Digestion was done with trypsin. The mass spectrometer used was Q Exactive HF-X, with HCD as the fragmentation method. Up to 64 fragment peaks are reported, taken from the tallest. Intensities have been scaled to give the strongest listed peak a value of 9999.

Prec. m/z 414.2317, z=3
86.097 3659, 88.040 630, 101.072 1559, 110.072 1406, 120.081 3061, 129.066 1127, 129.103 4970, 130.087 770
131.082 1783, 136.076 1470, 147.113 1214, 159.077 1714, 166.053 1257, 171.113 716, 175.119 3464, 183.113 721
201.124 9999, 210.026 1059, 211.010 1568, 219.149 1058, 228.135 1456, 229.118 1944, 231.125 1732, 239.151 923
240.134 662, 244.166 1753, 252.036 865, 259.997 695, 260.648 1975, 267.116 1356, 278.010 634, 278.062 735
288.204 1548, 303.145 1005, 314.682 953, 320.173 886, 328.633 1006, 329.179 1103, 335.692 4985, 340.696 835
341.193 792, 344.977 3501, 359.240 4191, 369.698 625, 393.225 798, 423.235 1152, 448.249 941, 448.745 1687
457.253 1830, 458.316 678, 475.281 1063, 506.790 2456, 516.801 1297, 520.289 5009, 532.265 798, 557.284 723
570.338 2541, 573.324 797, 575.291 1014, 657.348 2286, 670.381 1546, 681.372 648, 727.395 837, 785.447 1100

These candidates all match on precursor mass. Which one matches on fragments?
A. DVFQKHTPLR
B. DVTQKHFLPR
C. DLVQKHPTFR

The answer is C. Matching the b and y ions to the spectrum gives 2 for A, 1 for B and 11 for C.

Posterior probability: 99%
Labelled peaks:
a2 201.124
y4 520.289
imm. L/I 86.097
y1 175.119
imm. F 120.081
y8++ 506.790
y5 657.348
y4++ 260.648
b2 229.118
y7++ 457.253
y7-NH3++ 448.745
imm. Q 101.072
internal VQ 228.135
imm. H 110.072
y3 423.235
y5++ 329.179
y6 785.447
y7-H2O++ 448.249
y5-H2O++ 320.173
y6++ 393.225
a1 88.040